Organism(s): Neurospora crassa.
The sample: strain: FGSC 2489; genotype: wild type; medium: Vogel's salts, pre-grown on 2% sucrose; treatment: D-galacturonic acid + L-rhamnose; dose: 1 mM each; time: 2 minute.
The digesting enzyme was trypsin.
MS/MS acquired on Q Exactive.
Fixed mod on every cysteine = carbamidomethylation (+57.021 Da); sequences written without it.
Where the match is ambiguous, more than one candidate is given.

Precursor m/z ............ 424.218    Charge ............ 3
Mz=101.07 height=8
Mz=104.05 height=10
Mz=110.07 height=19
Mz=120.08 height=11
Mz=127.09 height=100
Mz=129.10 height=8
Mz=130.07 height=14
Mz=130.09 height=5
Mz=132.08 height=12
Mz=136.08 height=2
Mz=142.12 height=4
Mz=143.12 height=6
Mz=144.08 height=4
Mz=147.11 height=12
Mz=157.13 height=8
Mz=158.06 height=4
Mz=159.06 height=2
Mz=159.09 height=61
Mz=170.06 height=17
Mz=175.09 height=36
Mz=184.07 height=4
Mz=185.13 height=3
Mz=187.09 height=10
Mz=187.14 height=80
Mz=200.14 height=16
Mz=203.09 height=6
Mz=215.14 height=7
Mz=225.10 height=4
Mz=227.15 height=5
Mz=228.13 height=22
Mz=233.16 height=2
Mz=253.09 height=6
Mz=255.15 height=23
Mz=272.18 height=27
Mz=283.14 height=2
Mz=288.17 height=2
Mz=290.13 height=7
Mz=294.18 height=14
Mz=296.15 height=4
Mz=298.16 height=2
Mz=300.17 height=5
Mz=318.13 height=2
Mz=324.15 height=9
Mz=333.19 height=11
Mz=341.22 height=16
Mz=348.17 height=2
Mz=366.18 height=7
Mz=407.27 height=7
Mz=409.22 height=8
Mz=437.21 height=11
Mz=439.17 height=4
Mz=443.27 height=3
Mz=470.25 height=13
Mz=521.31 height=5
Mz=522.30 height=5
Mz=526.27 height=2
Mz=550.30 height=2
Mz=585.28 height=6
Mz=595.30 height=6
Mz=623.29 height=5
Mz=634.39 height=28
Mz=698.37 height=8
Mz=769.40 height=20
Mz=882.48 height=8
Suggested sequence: AMWLALDHWK
Chance of being right: 99%
Runners-up: none in contention
Modified residues: none
Bond coverage: 8 of 9
Source protein: Uncharacterized protein (NCU07112, Q7S663)
Position in protein: 213-222
Species: Neurospora crassa
Precursor neutral mass: 1269.632 Da
Order taken from the database: A1-M2
Fragment annotation: 104.05 imm(M), 110.07 imm(H), 129.10 y1-18, 130.09 y1-17, 147.11 y1, 159.09 imm(W), 175.09 a2, 203.09 b2, 333.19 y2, 366.18 LDH internal, 437.21 ALDH internal, 439.17 DHW internal, 470.25 y3, 526.27 y8-17^2+, 585.28 y4, 698.37 y5, 769.40 y6, 882.48 y7